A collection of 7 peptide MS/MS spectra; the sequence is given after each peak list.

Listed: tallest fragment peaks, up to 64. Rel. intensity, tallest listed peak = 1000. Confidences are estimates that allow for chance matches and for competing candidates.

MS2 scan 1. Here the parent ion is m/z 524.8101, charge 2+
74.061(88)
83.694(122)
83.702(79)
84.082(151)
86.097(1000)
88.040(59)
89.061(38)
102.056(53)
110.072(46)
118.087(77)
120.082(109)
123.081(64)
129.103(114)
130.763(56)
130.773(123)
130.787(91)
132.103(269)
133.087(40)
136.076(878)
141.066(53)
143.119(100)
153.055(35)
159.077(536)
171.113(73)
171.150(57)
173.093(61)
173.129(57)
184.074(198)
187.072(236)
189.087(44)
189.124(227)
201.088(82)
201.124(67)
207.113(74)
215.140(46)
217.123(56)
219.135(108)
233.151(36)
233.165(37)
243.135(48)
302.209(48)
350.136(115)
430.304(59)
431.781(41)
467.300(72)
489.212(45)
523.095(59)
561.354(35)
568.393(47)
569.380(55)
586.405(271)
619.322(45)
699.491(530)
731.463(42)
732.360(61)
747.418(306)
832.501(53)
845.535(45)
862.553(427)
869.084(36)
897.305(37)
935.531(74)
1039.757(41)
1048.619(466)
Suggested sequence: DAYLRKLGL
Conf.: very high
Calculated monoisotopic mass: 1047.6077 Da
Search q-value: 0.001
Assignments:
132.10: y1 +L
189.12: y2 +G
302.21: y3 +L
430.30: y4 +K
586.41: y5 +R
699.49: y6 +L
862.55: y7 +Y
431.78: y7(2+)
467.30: y8(2+) +A
187.07: b2 +DA
350.14: b3 +Y
619.32: b5 +LR
747.42: b6 +K
171.11: y2-H2O
569.38: y5-NH3
845.54: y7-NH3
88.04: a1
159.08: a2
1048.62: p
561.35: int YLRK
84.08: imm K-NH3
86.10: imm L/I
136.08: imm Y

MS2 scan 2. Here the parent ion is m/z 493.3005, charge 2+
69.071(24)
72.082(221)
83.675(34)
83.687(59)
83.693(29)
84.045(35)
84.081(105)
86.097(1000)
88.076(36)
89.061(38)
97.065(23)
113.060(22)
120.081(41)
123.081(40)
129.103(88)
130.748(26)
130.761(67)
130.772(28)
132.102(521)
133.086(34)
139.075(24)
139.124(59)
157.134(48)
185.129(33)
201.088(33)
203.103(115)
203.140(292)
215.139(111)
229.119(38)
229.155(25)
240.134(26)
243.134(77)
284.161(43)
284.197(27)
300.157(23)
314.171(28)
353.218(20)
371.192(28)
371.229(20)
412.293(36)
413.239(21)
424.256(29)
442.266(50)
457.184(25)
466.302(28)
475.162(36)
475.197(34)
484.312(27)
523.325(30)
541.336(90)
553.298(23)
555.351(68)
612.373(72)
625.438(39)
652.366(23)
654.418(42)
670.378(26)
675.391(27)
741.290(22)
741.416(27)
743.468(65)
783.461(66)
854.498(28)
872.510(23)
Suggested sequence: IEKLAVEAL
Conf.: very high
Calculated monoisotopic mass: 984.5855 Da
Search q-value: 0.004
Assignments:
132.10: y1 +L
203.14: y2 +A
743.47: y7
872.51: y8 +E
243.13: b2 +IE
371.23: b3 +K
484.31: b4 +L
555.35: b5 +A
654.42: b6 +V
783.46: b7 +E
854.50: b8 +A
185.13: y2-H2O
314.17: y3-H2O
413.24: y4-H2O
353.22: b3-H2O
466.30: b4-H2O
215.14: a2
201.09: int EA
229.12: int VE
284.20: int LAV
300.16: int AVE
371.19: int AVEA
412.29: int KLAV
442.27: int EKLA
72.08: imm V
84.05: imm E-H2O
84.08: imm K-NH3
86.10: imm L/I

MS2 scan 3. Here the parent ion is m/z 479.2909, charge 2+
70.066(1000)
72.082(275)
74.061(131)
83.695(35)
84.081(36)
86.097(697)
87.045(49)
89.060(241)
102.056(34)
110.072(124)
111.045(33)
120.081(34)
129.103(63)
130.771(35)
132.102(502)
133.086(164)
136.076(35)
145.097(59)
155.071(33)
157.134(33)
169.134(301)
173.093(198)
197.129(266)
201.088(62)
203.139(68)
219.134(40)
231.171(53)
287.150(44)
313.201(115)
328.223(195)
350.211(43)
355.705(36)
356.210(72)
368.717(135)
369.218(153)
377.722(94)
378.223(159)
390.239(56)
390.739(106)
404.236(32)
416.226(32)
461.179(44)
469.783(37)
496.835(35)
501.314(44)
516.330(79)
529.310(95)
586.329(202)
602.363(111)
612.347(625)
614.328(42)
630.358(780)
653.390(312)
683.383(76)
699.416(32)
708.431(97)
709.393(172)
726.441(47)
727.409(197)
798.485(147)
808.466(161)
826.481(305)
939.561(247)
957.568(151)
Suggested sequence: TRASITPVL
Conf.: very high
Calculated monoisotopic mass: 956.5655 Da
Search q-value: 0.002
Assignments:
132.10: y1 +L
231.17: y2 +V
328.22: y3 +P
416.23: b4
529.31: b5 +I
630.36: b6 +T
727.41: b7 +P
826.48: b8 +V
612.35: b6-H2O
808.47: b8-H2O
74.06: a1
501.31: a5
602.36: a6
699.42: a7
798.49: a8
957.57: p
169.13: int PV-CO
197.13: int PV
70.07: imm P
72.08: imm V
86.10: imm L/I

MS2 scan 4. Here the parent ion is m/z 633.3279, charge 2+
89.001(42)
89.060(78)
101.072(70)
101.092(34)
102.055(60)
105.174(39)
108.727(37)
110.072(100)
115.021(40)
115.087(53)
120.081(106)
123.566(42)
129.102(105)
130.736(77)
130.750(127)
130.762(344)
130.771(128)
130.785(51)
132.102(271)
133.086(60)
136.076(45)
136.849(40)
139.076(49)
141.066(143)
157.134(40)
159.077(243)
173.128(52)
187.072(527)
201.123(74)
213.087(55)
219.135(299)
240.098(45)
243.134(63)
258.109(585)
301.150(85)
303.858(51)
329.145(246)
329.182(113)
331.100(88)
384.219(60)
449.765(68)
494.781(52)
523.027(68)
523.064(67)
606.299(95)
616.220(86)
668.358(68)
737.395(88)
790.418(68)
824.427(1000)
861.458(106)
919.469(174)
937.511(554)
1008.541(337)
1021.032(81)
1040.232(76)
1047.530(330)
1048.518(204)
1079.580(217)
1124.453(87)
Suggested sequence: GEAAISRSFQSL
Conf.: very high
Calculated monoisotopic mass: 1264.6412 Da
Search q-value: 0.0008
Assignments:
132.10: y1 +L
219.14: y2 +S
737.40: y6
824.43: y7 +S
937.51: y8 +I
1008.54: y9 +A
1079.58: y10 +A
187.07: b2 +GE
258.11: b3 +A
329.15: b4 +A
919.47: b9
1047.53: b10 +Q
201.12: y2-H2O
329.18: y3-H2O
240.10: b3-H2O
159.08: a2
301.15: a4
101.07: imm Q
102.06: imm E
120.08: imm F

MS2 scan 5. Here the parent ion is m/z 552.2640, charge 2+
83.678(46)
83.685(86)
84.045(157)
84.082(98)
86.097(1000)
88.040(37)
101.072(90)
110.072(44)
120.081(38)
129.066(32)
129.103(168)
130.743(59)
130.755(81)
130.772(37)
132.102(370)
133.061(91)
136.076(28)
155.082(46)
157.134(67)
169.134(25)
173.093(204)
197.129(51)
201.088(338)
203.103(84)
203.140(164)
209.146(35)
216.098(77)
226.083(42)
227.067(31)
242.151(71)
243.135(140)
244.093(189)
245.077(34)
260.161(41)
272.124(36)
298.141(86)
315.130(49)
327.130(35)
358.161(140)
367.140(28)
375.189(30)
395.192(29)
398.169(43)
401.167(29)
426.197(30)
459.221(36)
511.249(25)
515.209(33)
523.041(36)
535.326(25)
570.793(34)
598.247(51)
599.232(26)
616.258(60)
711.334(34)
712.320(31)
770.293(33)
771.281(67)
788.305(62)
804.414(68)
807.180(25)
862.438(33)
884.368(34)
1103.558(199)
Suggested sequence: AEAENTIDQL
Conf.: very high
Calculated monoisotopic mass: 1102.5142 Da
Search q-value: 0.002
Assignments:
132.10: y1 +L
260.16: y2 +Q
375.19: y3 +D
201.09: b2 +AE
272.12: b3 +A
401.17: b4 +E
515.21: b5 +N
616.26: b6 +T
242.15: y2-H2O
243.14: y2-NH3
358.16: y3-NH3
598.25: b6-H2O
599.23: b6-NH3
711.33: b7-H2O
712.32: b7-NH3
173.09: a2
216.10: int NT
226.08: int EN-H2O
244.09: int EN
315.13: int AEN
84.05: imm E-H2O
86.10: imm L/I
88.04: imm D
101.07: imm Q

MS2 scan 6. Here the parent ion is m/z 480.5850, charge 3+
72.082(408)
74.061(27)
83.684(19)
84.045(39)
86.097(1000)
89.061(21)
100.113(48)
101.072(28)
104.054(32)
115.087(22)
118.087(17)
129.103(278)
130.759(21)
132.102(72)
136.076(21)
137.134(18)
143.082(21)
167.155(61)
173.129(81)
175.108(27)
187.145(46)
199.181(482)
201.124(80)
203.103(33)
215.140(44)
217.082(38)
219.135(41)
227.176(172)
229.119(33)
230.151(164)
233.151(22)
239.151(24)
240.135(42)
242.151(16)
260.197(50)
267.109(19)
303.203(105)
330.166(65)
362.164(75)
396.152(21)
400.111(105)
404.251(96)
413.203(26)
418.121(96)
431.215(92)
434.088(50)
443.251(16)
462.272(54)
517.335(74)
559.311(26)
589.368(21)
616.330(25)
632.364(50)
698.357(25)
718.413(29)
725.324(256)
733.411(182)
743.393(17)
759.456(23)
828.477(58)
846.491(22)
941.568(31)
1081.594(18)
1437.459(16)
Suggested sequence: VEEHLDSEIQKL
Conf.: high
Calculated monoisotopic mass: 1438.7304 Da
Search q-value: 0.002
Assignments:
132.10: y1 +L
260.20: y2 +K
229.12: b2 +VE
362.16: b6(2+)
201.12: a2
330.17: a3
396.15: int EEH
72.08: imm V
84.05: imm E-H2O
86.10: imm L/I
101.07: imm Q

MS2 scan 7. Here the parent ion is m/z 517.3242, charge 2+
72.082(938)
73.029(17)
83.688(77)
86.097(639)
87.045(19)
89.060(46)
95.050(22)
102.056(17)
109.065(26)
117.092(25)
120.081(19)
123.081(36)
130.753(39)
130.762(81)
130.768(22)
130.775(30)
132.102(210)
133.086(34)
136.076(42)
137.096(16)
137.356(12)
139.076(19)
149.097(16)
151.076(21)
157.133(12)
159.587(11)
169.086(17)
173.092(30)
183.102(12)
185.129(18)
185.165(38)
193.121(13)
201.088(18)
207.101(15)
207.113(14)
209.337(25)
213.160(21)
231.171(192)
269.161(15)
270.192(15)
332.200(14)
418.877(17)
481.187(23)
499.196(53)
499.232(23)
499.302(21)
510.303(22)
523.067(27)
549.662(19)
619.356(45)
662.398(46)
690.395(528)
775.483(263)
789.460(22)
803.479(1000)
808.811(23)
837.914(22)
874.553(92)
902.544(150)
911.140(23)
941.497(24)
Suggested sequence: LRYSVALVL
Conf.: very high
Calculated monoisotopic mass: 1032.6332 Da
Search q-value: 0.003
Assignments:
132.10: y1 +L
231.17: y2 +V
270.19: b2 +LR
619.36: b5 +YSV
690.40: b6 +A
803.48: b7 +L
902.54: b8 +V
213.16: y2-H2O
662.40: a6
775.48: a7
874.55: a8
157.13: int AL-CO
185.13: int AL
72.08: imm V
86.10: imm L/I
136.08: imm Y

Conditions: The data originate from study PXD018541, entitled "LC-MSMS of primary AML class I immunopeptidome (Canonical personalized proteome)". Origin (species): Homo sapiens. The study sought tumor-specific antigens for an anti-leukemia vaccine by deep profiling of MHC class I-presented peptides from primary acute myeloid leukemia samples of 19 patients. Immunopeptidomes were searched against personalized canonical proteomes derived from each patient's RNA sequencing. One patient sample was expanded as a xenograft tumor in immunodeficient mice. About 98 million thawed leukemic blasts were snap-frozen. MHC class I peptides were immunopurified and analysed by label-free LC-MS/MS on a Q Exactive HF, mostly in two technical replicates per sample. The spectra come from peptides that were not subjected to protease digestion. These spectra were measured on Q Exactive HF.